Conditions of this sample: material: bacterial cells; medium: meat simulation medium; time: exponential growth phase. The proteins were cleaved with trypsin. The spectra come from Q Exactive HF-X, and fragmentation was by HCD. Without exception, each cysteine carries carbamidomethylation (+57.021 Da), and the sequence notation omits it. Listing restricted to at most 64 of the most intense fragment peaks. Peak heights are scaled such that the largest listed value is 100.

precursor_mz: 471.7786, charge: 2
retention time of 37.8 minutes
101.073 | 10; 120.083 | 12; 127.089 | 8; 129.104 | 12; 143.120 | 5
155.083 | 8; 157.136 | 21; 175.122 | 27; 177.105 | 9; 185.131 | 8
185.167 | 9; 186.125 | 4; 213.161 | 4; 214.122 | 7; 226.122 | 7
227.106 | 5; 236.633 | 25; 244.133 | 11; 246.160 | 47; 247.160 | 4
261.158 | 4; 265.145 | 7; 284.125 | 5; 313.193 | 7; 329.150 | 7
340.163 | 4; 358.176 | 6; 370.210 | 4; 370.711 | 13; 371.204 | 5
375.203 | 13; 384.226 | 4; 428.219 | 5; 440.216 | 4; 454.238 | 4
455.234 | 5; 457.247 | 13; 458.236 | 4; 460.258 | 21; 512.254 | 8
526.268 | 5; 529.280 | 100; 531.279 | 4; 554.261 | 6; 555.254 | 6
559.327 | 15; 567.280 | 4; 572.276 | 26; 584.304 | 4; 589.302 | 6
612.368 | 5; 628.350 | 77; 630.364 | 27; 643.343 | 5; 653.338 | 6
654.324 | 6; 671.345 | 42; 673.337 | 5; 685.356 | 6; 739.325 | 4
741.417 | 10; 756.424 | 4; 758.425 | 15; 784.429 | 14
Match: ALQAVGLDR
Conf.: 99%
Other possibilities: none
Modifications: none
Chemical formula: C40H71N13O13
Matched intensity: 22%
Cleavages seen: 5 of 8
Order not shown by the fragments: A1-L2, G6-D8
What each peak is: Q immonium (101.073), a2 (157.136), y1 (175.122), b2 (185.131), b3 (313.193), y7-H2O++ (370.711), y7-NH3++ (371.204), b4 (384.226), y4 (460.258), y5 (559.327), y6 (630.364), y7 (758.425)
Probably co-isolated: DKNVDVIVGPEAR, 3+, precursor 471.26. Ions: b2 (244.133), y2 (246.160), b3 (358.176), y3 (375.203), b4 (457.247), y5 (529.280), b5 (572.276), y6 (628.350), b6 (671.345), b7 (784.429)